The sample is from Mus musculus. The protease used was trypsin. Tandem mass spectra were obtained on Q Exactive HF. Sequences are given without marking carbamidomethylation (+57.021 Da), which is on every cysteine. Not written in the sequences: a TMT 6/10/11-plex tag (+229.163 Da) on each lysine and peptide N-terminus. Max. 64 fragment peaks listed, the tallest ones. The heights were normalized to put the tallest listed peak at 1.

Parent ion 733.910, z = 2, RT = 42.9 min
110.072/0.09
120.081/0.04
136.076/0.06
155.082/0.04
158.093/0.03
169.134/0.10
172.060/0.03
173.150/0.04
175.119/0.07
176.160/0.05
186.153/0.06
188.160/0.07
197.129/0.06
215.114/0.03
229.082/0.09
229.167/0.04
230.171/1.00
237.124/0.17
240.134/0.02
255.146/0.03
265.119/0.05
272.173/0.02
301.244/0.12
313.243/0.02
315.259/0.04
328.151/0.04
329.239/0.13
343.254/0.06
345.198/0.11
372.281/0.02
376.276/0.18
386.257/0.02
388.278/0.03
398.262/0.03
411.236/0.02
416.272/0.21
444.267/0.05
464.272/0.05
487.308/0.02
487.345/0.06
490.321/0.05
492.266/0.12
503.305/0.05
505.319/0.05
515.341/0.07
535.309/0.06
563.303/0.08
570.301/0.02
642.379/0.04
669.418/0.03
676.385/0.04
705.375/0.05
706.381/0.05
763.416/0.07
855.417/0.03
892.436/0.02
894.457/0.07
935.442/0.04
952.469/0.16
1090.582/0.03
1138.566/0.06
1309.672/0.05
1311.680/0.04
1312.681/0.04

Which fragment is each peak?
175.119 is y1, 272.173 is y2, 570.301 is y6, 855.417 is y9, 952.469 is y10, 1138.566 is y12, 329.239 is b1, 416.272 is b2, 515.341 is b3, 669.418 is b5, 158.093 is y1-NH3, 255.146 is y2-NH3, 935.442 is y10-NH3, 398.262 is b2-H2O, 301.244 is a1, 388.278 is a2, 487.345 is a3, 230.171 is cleaved tag

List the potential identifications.
VSVPGPMGPSGPR [0.99]

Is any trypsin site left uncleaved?
Count: 0.

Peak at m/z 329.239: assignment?
At m/z 329.239 the ion is b1, which denotes the first residue (V), charge 1+.

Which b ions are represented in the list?
b1, b2, b3 and b5.